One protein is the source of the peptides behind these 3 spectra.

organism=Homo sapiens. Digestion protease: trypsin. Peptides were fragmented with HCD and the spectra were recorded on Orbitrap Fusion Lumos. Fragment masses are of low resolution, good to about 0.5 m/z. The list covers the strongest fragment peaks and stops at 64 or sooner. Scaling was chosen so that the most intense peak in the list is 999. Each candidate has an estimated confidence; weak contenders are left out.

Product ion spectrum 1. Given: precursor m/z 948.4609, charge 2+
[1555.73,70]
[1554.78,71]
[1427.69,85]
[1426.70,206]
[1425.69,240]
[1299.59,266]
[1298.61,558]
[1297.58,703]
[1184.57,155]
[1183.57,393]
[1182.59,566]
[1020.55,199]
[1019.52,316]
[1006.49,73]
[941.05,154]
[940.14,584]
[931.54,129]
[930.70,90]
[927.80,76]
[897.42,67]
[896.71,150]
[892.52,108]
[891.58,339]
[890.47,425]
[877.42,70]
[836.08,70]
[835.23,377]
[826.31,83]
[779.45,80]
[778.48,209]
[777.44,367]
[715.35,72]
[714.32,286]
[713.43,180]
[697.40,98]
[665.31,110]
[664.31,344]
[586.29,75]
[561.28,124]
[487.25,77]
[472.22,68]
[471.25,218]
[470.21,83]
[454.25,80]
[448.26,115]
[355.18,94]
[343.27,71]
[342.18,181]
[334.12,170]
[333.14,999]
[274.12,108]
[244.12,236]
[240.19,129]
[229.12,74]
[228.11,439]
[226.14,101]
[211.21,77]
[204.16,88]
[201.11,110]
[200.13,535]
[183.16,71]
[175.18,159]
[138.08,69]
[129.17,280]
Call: NLNEKDYELLCLDGTR (prob. 99%)
Fragment assignments:
y1: 175.18
a2: 200.13
b2-17: 211.21
b2: 228.11
y3: 333.14
b3: 342.18
y4: 448.26
b4-17: 454.25
b4: 471.25
b4 iso1: 472.22
y5: 561.28
y6: 664.31
y6 iso1: 665.31
b6-17: 697.40
y12^2: 713.43
b6: 714.32
b6 iso1: 715.35
y7: 777.44
y7 iso1: 778.48
y14^2: 835.23
b7: 877.42
y8: 890.47
b8: 1006.49
y9: 1019.52
y9 iso1: 1020.55
y10: 1182.59
y10 iso1: 1183.57
y11: 1297.58
y11 iso1: 1298.61
y12: 1425.69
y12 iso1: 1426.70
y13: 1554.78
y13 iso1: 1555.73

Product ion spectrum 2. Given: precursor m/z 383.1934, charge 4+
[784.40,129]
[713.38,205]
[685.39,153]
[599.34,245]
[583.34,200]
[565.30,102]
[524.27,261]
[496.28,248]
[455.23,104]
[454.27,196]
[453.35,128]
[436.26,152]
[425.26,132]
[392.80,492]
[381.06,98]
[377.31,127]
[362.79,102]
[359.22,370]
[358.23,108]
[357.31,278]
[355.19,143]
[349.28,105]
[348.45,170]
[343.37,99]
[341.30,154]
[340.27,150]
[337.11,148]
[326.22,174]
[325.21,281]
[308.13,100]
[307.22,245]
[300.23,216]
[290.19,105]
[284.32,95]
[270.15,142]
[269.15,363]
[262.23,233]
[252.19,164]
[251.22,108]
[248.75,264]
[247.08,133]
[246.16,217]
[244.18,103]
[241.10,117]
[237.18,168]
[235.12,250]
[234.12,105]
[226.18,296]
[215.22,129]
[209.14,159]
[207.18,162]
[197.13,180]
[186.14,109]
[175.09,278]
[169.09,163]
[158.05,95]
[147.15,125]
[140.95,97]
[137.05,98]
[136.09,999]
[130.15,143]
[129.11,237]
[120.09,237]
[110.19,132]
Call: KPVEEYANCHLAR (prob. 99%)
Fragment assignments:
immonium H: 110.19
immonium Y: 136.09
y1-17: 158.05
y1: 175.09
b2-17: 209.14
b2: 226.18
y2: 246.16
b3-18: 307.22
b3: 325.21
y6^2: 357.31
y3: 359.22
y7^2: 392.80
b4-18: 436.26
b4: 454.27
y4: 496.28
b5-18: 565.30
b5: 583.34
y5: 599.34
y6: 713.38
y7: 784.40

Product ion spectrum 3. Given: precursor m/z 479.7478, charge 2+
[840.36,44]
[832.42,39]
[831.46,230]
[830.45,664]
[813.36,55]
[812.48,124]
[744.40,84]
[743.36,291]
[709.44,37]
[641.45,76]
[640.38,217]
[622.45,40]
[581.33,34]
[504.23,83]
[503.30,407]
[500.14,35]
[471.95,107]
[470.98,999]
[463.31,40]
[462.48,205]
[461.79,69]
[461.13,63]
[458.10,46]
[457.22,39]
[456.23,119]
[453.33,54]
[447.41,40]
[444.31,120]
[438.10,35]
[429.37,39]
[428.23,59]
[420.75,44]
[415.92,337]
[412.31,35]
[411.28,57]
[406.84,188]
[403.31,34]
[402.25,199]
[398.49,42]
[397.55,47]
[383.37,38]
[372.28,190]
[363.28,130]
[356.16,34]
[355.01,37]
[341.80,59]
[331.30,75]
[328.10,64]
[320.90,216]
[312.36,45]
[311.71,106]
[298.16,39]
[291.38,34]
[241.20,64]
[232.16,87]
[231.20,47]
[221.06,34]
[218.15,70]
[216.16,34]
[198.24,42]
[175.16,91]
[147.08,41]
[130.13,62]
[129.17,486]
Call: KSCHTAVGR (prob. 99%)
Fragment assignments:
y1: 175.16
b2-18: 198.24
b2: 216.16
y2: 232.16
y6-18^2: 311.71
y6^2: 320.90
y3: 331.30
y7-18^2: 363.28
y7^2: 372.28
y4: 402.25
y4 iso1: 403.31
y8-18^2: 406.84
y8^2: 415.92
a4: 428.23
b4: 456.23
b4 iso1: 457.22
parent-18^2: 470.98
y5: 503.30
y5 iso1: 504.23
y6-18: 622.45
y6: 640.38
y6 iso1: 641.45
b7-18: 709.44
y7: 743.36
y7 iso1: 744.40
y8-18: 812.48
y8: 830.45
y8 iso1: 831.46

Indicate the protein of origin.
Serotransferrin (TF, P02787).

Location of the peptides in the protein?
KSCHTAVGR (467-475), NLNEKDYELLCLDGTR (572-587), KPVEEYANCHLAR (588-600).

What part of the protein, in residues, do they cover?
They account for 38 of the protein's 698 residues (5%).